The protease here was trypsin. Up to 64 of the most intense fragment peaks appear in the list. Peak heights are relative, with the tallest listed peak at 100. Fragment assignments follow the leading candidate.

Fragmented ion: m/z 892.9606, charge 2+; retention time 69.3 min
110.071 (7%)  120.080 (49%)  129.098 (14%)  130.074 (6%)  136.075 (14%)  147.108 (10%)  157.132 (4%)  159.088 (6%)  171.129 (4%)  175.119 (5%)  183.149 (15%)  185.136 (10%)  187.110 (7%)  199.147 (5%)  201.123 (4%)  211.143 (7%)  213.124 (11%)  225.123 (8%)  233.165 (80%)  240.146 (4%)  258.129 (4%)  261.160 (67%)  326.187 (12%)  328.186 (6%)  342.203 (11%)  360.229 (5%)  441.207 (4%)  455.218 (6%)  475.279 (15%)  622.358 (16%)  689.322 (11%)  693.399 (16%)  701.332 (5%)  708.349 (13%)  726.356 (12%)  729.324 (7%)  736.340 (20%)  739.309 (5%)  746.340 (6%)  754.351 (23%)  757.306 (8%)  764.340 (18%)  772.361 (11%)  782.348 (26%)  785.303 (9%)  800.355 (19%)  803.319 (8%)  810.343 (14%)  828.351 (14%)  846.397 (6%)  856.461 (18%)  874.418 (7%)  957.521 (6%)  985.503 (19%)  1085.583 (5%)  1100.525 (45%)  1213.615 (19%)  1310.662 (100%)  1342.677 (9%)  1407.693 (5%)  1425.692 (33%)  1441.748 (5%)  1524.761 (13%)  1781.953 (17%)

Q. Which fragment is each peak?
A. 622.358 y5, 693.399 y6 +A, 856.461 y7 +Y, 985.503 y8 +E, 1100.525 y9 +D, 1213.615 y10 +I, 1310.662 y11 +P, 1425.692 y12 +D, 1524.761 y13 +V, 261.160 b2 +FL, 360.229 b3 +V, 1407.693 y12-H2O, 233.165 a2, 183.149 internal PI-CO, 211.143 internal PI, 328.186 internal LVD, 120.080 imm(F), 136.075 imm(Y)

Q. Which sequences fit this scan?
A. FLVDPIDEYAFSQLK, 99%

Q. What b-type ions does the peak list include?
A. b2 and b3.

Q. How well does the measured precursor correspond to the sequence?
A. Taking 892.9589 as the calculated m/z, the error equals +1.9 ppm.

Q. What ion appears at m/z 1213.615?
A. m/z 1213.615 represents y10, namely the last 10 residues (IDEYAFSQLK), charge 1+.

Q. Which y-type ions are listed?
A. y5, y6, y7, y8, y9, y10, y11, y12 and y13.